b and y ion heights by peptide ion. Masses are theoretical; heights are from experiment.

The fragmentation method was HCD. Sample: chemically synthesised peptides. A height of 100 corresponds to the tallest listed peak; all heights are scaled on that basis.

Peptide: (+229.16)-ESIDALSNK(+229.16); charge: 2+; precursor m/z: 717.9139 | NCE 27
    359.2128	39 "b1"
    376.2757	20 "y1"
    446.2448	17 "b2"
    490.3187	13 "y2"
    559.3289	23 "b3"
    577.3507	34 "y3"
    674.3558	100 "b4"
    690.4348	21 "y4"
    745.3929	19 "b5"
    761.4719	84 "y5"
    858.4770	19 "b6"
    876.4988	20 "y6"
    945.5090	6 "b7"
    989.5829	7 "y7"
    1059.5520	6 "b8"
    1076.6149	16 "y8"

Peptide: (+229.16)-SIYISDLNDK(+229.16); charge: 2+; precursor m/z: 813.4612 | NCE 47
    317.2022	100 "b1"
    376.2757	34 "y1"
    430.2863	52 "b2"
    491.3027	6 "y2"
    593.3496	34 "b3"
    605.3456	6 "y3"
    706.4337	6 "b4"
    718.4297	5 "y4"
    793.4657	2 "b5"
    833.4566	1 "y5"
    908.4927	8 "b6"
    920.4886	2 "y6"

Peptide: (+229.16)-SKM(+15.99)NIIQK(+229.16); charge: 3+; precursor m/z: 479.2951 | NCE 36
    252.6708	1 "y2^2"
    296.6700	21 "b3^2"
    353.6914	18 "b4^2"
    376.2757	65 "y1"
    410.2334	10 "b5^2"
    445.2972	60 "b2"
    504.3343	100 "y2"
    592.3326	18 "b3"
    617.4184	94 "y3"
    706.3755	28 "b4"
    730.5024	3 "y4"
    819.4596	6 "b5"
    844.5453	3 "y5"

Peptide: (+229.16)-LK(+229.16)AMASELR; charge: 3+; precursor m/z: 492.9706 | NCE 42
    175.1190	100 "y1"
    288.2030	99 "y2"
    343.2543	22 "b1"
    350.7597	14 "b2^2"
    386.2783	28 "b3^2"
    417.2456	3 "y3"
    451.7985	39 "b4^2"
    487.3171	39 "b5^2"
    504.2776	9 "y4"
    530.8331	39 "b6^2"
    567.8287	15 "y8^2"
    575.3148	13 "y5"
    595.3544	28 "b7^2"
    651.8964	7 "b8^2"
    706.3552	11 "y6"
    777.3923	17 "y7"

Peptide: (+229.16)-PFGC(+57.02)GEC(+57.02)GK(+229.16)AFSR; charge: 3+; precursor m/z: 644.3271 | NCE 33
    175.1190	79 "y1"
    262.1510	18 "y2"
    409.2194	15 "y3"
    447.7716	20 "y6^2"
    474.2914	40 "b2"
    480.2565	16 "y4"
    527.7869	100 "y7^2"
    531.3129	16 "b3"
    620.8189	22 "y9^2"
    691.3435	25 "b4"
    700.8342	16 "y10^2"
    726.3624	43 "b9^2"
    729.3450	41 "y11^2"
    748.3650	27 "b5"
    761.8810	52 "b10^2"
    802.8792	30 "y12^2"
    835.4152	23 "b11^2"
    877.4075	44 "b6"
    878.9312	64 "b12^2"
    1240.6306	7 "y9"
    1457.6827	9 "y11"

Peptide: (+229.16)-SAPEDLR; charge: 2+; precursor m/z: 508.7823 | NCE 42
    175.1190	28 "y1"
    288.2030	100 "y2"
    317.2022	15 "b1"
    388.2393	23 "b2"
    403.2299	3 "y3"
    614.3347	6 "b4"
    629.3253	2 "y5"
    700.3624	1 "y6"
    729.3616	23 "b5"

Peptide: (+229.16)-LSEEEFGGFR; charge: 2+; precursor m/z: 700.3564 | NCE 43
    175.1190	100 "y1"
    322.1874	7 "y2"
    343.2543	57 "b1"
    379.2088	12 "y3"
    430.2863	28 "b2"
    436.2303	20 "y4"
    559.3289	48 "b3"
    583.2987	70 "y5"
    688.3715	62 "b4"
    712.3413	33 "y6"
    817.4141	80 "b5"
    841.3839	28 "y7"
    964.4825	11 "b6"
    970.4265	7 "y8"
    1021.5040	17 "b7"
    1057.4585	42 "y9"
    1078.5254	18 "b8"

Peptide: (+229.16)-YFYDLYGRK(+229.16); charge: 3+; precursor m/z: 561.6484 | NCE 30
    376.2757	8 "y1"
    376.7345	1 "y4^2"
    393.2336	4 "b1"
    433.2765	100 "y5^2"
    490.7899	1 "y6^2"
    645.8558	6 "y8^2"
    654.3347	3 "b8^2"
    703.3653	3 "b3"
    818.3922	57 "b4"
    931.4763	10 "b5"
    1094.5397	1 "b6"

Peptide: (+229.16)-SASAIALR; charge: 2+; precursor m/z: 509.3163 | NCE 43
    175.1190	100 "y1"
    288.2030	7 "y2"
    317.2022	12 "b1"
    388.2393	11 "b2"
    472.3242	4 "y4"
    475.2714	27 "b3"
    543.3613	5 "y5"
    546.3085	90 "b4"
    630.3933	7 "y6"
    659.3926	50 "b5"
    701.4304	9 "y7"
    730.4297	32 "b6"

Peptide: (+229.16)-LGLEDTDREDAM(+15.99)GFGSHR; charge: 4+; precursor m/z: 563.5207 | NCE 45
    156.5926	4 "y2^2"
    175.1190	46 "y1"
    200.1086	3 "y3^2"
    228.6193	3 "y4^2"
    302.1535	2 "y5^2"
    312.1779	10 "y2"
    343.2543	17 "b1"
    399.2099	10 "y3"
    400.2757	45 "b2"
    456.2314	65 "y4"
    513.3598	29 "b3"
    565.3062	5 "b8^2"
    603.2997	12 "y5"
    629.8275	6 "b9^2"
    642.4024	13 "b4"
    660.3212	26 "y6"
    687.3409	100 "b10^2"
    722.8595	16 "b11^2"
    757.4293	24 "b5"
    796.3772	1 "b12^2"
    858.4770	3 "b6"
    973.5040	10 "b7"

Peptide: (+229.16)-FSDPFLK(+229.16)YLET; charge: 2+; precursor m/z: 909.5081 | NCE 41
    377.2386	15 "b1"
    464.2707	11 "b2"
    579.2976	100 "b3"
    647.3840	14 "b7^2"
    676.3503	5 "b4"
    728.9156	6 "b8^2"
    785.4577	2 "b9^2"
    823.4188	16 "b5"
    849.9790	1 "b10^2"
    882.5134	10 "y5"
    936.5028	13 "b6"
    995.5975	5 "y6"
    1142.6659	1 "y7"
    1239.7186	12 "y8"
    1441.7776	1 "y10"